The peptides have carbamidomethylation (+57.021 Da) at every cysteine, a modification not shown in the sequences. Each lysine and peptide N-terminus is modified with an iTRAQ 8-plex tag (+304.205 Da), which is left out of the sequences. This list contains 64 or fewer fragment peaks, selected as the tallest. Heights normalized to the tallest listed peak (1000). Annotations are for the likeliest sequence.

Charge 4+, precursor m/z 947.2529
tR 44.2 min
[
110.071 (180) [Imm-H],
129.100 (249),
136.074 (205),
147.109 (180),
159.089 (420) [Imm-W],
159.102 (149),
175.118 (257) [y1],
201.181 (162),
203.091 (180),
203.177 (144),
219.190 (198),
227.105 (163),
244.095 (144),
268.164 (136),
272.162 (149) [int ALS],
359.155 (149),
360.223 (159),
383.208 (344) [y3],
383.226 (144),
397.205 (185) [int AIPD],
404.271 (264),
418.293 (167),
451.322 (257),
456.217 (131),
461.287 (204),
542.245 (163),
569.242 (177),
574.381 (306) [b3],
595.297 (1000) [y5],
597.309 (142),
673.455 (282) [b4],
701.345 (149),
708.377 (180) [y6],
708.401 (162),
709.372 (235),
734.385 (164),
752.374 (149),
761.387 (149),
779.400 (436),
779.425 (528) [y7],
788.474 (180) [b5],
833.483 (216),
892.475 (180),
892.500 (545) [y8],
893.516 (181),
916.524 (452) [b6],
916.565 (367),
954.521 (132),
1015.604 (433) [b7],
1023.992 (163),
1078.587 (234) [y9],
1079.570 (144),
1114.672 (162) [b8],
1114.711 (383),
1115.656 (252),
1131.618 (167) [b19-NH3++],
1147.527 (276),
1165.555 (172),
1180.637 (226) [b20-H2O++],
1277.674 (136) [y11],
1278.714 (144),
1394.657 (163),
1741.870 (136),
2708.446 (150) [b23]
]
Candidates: {"VGIVDQVVPEDQVHSTALSVMAQWLAIPDHAR": "90%"}
PTMs: only the fixed ones
Molecular formula: C161[13C]7H269N46[15N]O50S
Monoisotopic mass: 3784.9877 Da
Precursor error: -1.4 ppm
Matched intensity: 44%
Bonds covered: 14 of 31
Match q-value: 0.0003
Precursor neutral mass: 3784.982 Da
Residues whose order the peaks leave open: V1-I3, P9-M21, A22-Q23, P28-D29, H30-A31

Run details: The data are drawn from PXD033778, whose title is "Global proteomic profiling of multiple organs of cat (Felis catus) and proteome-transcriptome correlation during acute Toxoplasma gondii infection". This sample is of Felis catus origin. The sample: time: 7 days post-infection. Peptides were generated by digestion with trypsin. Measurements were performed with TripleTOF 5600 as the instrument.